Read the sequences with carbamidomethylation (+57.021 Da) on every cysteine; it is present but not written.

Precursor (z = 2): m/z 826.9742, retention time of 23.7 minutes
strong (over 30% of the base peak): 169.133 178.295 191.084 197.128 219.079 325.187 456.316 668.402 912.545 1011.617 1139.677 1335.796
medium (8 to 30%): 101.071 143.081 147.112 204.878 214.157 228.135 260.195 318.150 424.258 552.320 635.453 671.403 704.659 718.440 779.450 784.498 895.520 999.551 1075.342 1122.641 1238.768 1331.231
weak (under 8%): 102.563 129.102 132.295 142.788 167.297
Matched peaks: {"147.112": "y1 +K", "260.195": "y2 +I", "456.316": "y4 +PV", "671.403": "y6 +NT", "784.498": "y7 +I", "912.545": "y8 +Q", "1011.617": "y9 +V", "1139.677": "y10 +Q", "1335.796": "y12 +PV", "668.402": "y12²⁺", "219.079": "b2 +SM", "318.150": "b3 +V", "129.102": "y1-H2O", "895.520": "y8-NH3", "1122.641": "y10-NH3", "191.084": "a2", "169.133": "int. VP-CO", "197.128": "int. VP", "228.135": "int. VQ", "325.187": "int. PVQ", "424.258": "int. VPVQ", "101.071": "imm(Q)"}
Putative peptide: SMVPVQVQINTPVIK (prob. 99%)
PTMs: none
Molecular formula: C74H129N19O21S
Theoretical neutral mass: 1651.9331 Da
Share of listed intensity explained: 79%

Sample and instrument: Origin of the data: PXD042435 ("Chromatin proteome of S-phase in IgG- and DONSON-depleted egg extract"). Taxonomy: Xenopus laevis. Experimental condition: material: egg extract replicating chromatin; fraction: band 09. Cleaved with trypsin. Spectrometer: Orbitrap Fusion Lumos.